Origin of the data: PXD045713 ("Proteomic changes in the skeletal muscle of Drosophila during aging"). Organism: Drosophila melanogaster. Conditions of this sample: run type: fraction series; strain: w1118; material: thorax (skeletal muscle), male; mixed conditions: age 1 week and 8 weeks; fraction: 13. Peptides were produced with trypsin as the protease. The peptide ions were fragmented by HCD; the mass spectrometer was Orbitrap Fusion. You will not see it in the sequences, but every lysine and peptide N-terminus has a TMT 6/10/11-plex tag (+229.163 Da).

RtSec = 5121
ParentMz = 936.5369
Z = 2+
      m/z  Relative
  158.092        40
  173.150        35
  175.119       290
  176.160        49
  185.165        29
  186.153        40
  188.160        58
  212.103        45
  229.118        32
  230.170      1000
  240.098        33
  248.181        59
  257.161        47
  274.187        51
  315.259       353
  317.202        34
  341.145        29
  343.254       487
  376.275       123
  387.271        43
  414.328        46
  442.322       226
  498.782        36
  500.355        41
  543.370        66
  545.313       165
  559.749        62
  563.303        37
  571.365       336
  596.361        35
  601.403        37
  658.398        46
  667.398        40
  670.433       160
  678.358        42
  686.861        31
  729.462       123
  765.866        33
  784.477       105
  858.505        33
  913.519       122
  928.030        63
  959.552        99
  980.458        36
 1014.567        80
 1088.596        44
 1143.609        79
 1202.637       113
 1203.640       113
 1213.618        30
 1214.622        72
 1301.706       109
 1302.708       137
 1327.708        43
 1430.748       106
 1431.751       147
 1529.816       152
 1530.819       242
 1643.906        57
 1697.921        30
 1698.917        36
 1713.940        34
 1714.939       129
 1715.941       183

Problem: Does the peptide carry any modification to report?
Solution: No modifications to list.

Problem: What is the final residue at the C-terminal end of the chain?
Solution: Arginine [R].

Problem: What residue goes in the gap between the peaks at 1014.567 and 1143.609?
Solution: Observed 129.042, residue mass 129.043, matched to glutamate (E).

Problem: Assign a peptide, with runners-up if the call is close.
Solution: IVEVNETEQTLLVR - 0.99

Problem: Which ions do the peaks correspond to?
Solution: 175.119 y1; 274.187 y2; 387.271 y3; 500.355 y4; 601.403 y5; 729.462 y6; 858.505 y7; 959.552 y8; 1088.596 y9; 1202.637 y10; 1301.706 y11; 1430.748 y12; 1529.816 y13; 343.254 b1; 442.322 b2; 571.365 b3; 670.433 b4; 784.477 b5; 913.519 b6; 1014.567 b7; 1143.609 b8; 158.092 y1-17; 257.161 y2-17; 315.259 a1; 414.328 a2; 543.370 a3; 928.030 precursor-17(2+); 229.118 VE internal; 230.170 cleaved tag; 1203.640 y10 isotope; 1302.708 y11 isotope; 1431.751 y12 isotope; 1530.819 y13 isotope

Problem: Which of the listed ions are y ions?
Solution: y1, y2, y3, y4, y5, y6, y7, y8, y9, y10, y11, y12 and y13.